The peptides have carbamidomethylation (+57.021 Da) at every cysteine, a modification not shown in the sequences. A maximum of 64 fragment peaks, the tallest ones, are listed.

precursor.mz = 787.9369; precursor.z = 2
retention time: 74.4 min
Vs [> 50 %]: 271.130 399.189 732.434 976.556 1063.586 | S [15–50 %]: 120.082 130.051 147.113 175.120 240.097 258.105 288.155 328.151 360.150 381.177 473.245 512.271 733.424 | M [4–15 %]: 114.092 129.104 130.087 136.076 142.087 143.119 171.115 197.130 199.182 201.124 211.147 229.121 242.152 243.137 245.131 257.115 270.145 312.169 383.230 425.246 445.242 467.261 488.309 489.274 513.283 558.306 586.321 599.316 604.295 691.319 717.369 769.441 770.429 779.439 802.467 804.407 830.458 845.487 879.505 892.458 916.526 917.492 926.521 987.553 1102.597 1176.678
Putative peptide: [Formyl]-LEQISPFPFDLIK
Conf.: 85%
Other contenders: none close
Mods: formylation on the N-terminus
Chemical formula: C76H115N15O21
Error: +12.7 ppm
Matched intensity: 60%
Bond coverage: 9 of 12
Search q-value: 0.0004
Species: Homo sapiens
Precursor neutral mass: 1573.859 Da
Peak identities: 147.113 y1, 488.309 y4, 732.434 y6, 879.505 y7, 976.556 y8, 1063.586 y9, 1176.678 y10, 142.087 b1, 271.130 b2, 399.189 b3, 512.271 b4, 129.104 y1-H2O, 130.087 y1-NH3, 381.177 b3-H2O, 114.092 a1, 243.137 a2, 201.124 int. IS, 229.121 int. DL, 242.152 int. QI, 245.131 int. PF, 473.245 int. PFDL, 489.274 int. FDLI, 717.369 int. PFPFDL, 120.082 immonium F

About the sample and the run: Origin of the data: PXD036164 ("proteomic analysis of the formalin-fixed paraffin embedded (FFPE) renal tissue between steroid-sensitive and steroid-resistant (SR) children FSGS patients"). Species of origin: Homo sapiens. Conditions of this sample: material: kidney biopsy, formalin-fixed paraffin-embedded; clinical group: focal segmental glomerulosclerosis (children). Digestion: trypsin. How were the spectra acquired? On Q Exactive HF, using HCD.